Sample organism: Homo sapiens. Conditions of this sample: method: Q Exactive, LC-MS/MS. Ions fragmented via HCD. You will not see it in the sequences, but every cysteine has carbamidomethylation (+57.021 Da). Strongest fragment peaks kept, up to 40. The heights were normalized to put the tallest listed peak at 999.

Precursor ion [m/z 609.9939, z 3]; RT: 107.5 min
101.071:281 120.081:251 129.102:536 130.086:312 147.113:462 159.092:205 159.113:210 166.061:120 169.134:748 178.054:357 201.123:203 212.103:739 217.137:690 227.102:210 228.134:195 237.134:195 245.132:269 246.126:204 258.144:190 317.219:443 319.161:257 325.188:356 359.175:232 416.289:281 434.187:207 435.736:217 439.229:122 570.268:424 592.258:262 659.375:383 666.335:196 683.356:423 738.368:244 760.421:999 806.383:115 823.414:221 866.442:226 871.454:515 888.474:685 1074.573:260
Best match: LMNPNIASVQTNEVGLK
How sure: 0.99
Competing matches: none found
Formula: C78H134N22O26S; Theoretical neutral mass: 1826.9560 Da; Error: +2.1 ppm; Intensity explained: 72%; Backbone bonds with an ion: 11 of 16; Protein match: Carbamoyl-phosphate synthase [ammonia], mitochondrial (CPS1, P31327); Neutral mass: 1826.960 Da
Fragment ions: 101.071 = Q immonium, 129.102 = y(1)-H2O, 130.086 = y(1)-NH3, 147.113 = y(1), 159.113 = y(3)²⁺, 212.103 = int. NP, 217.137 = a(2), 228.134 = int. NI, 245.132 = b(2), 258.144 = int. ASV, 317.219 = y(3), 325.188 = int. PNI, 359.175 = b(3), 416.289 = y(4), 435.736 = y(8)-H2O²⁺, 439.229 = int. NPNI, 570.268 = b(5), 659.375 = y(6), 666.335 = b(6)-NH3, 683.356 = b(6), 760.421 = y(7), 823.414 = b(8)-H2O, 871.454 = y(8)-NH3, 888.474 = y(8), 1074.573 = y(10)